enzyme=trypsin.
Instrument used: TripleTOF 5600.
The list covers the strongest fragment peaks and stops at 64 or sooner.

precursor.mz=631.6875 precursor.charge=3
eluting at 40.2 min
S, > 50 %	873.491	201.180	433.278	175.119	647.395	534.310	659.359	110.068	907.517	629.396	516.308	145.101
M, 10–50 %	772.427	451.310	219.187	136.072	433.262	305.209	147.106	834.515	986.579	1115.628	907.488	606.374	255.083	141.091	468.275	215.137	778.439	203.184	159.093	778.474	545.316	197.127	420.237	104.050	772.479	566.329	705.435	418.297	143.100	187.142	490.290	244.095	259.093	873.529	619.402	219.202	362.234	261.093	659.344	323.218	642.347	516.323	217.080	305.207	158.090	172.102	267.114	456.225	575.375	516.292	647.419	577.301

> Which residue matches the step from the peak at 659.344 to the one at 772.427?
Delta = 113.083; match: leucine or isoleucine (L/I) (residue mass 113.084).

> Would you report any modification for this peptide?
Yes; an iTRAQ 8-plex tag on the N-terminus.

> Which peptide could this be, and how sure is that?
1. (+304.21)-QTLMELTLNEQLR	high, 99%

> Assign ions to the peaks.
104.050 immonium M | 158.090 y(1)-NH3 | 175.119 y(1) | 305.209 tag ion | 433.278 b(1) | 516.308 b(2)-H2O | 534.310 b(2) | 619.402 a(3) | 629.396 b(3)-H2O | 647.395 b(3) | 659.344 y(5) | 772.427 y(6) | 778.439 b(4) | 873.491 y(7) | 907.488 b(5) | 986.579 y(8)